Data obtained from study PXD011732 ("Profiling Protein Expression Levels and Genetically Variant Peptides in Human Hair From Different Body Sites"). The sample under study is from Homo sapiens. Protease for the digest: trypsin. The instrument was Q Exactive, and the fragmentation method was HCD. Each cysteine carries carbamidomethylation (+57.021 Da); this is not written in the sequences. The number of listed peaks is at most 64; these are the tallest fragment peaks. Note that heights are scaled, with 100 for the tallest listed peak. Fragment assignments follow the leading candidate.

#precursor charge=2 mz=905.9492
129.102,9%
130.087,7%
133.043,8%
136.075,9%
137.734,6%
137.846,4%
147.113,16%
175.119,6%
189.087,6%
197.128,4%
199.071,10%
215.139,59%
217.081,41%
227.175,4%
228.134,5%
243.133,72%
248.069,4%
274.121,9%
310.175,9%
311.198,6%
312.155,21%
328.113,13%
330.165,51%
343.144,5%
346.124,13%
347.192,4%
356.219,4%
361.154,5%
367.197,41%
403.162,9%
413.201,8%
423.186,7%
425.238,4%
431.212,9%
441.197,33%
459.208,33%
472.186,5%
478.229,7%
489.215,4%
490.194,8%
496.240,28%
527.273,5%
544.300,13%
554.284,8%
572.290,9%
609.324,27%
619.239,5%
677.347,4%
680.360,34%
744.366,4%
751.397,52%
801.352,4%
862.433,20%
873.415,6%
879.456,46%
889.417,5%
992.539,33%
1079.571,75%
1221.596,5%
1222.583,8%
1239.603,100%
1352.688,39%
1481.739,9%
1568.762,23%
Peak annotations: 147.113 = y1+, 310.175 = y2+, 367.197 = y3+, 496.240 = y4+, 609.324 = y5+, 680.360 = y6+, 751.397 = y7+, 879.456 = y8+, 992.539 = y9+, 1079.571 = y10+, 1239.603 = y11+, 1352.688 = y12+, 1481.739 = y13+, 1568.762 = y14+, 243.133 = b2+, 330.165 = b3+, 459.208 = b4+, 572.290 = b5+, 129.102 = y1-H2O+, 130.087 = y1-NH3+, 478.229 = y4-H2O+, 862.433 = y8-NH3+, 1221.596 = y11-H2O+, 1222.583 = y11-NH3+, 312.155 = b3-H2O+, 441.197 = b4-H2O+, 554.284 = b5-H2O+, 215.139 = a2+, 431.212 = a4+, 544.300 = a5+, 189.087 = int ES-CO, 199.071 = int ES-H2O, 217.081 = int ES, 248.069 = int CS, 274.121 = int LC, 328.113 = int ESE-H2O, 343.144 = int LCS-H2O, 346.124 = int ESE, 361.154 = int LCS, 403.162 = int ELC, 489.215 = int CSLQ, 490.194 = int SELC, 133.043 = imm(C(cam)), 136.075 = imm(Y)
Candidates:
1. LESELCSLQAALEGYK (99%)
PTMs: only the fixed ones | Formula: C78H127N19O28S | Theoretical neutral mass: 1809.8819 Da | Precursor mass error: +1.1 ppm | Bonds covered: 14 of 15 | From protein: Keratin, type II cuticular Hb2 (KRT82, Q9NSB4) | Organism: Homo sapiens | Order not fixed by the main ion series: L1-E2